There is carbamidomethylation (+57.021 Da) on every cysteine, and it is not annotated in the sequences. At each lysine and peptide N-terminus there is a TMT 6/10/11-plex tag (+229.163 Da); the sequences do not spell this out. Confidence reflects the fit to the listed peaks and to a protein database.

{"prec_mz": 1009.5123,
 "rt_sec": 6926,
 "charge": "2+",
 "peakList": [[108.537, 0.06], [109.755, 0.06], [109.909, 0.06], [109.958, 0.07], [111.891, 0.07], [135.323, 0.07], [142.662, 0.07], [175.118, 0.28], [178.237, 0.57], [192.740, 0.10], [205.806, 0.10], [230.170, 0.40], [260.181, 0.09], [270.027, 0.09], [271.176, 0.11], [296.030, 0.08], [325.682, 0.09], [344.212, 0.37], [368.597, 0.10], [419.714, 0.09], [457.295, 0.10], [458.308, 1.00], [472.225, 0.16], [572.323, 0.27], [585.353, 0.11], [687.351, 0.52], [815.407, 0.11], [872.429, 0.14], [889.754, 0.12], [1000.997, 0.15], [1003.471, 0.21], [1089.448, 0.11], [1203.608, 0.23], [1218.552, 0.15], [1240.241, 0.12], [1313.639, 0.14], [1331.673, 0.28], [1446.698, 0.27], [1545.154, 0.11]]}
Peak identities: {"175.118": "y1 +R", "458.308": "y4 +GLL", "1203.608": "y11", "1331.673": "y12 +Q", "1446.698": "y13 +D", "344.212": "b1 +N", "457.295": "b2 +I", "572.323": "b3 +D", "687.351": "b4 +D", "815.407": "b5 +Q", "872.429": "b6 +G", "1003.471": "b7 +M", "1218.552": "b9 +TN", "271.176": "y2-17", "1313.639": "b10-18", "1000.997": "precursor-17^2", "230.170": "whole tag"}
Proposed peptides:
  NIDDQGMTNINDGLLR (almost certain, 99%)
PTMs: only the fixed ones
Elemental formula: C80[13C]4H141N24[15N]O30S
Theoretical neutral mass: 2017.0101 Da
Share of listed intensity explained: 65%
Precursor neutral mass: 2017.010 Da
Stretches of unproven order: T8-N9, I10-D12, G13-L15

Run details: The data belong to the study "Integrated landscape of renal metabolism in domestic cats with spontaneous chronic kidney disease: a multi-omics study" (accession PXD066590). Sample: Felis catus. Protein digestion was performed with trypsin. Spectra from Orbitrap Fusion Lumos.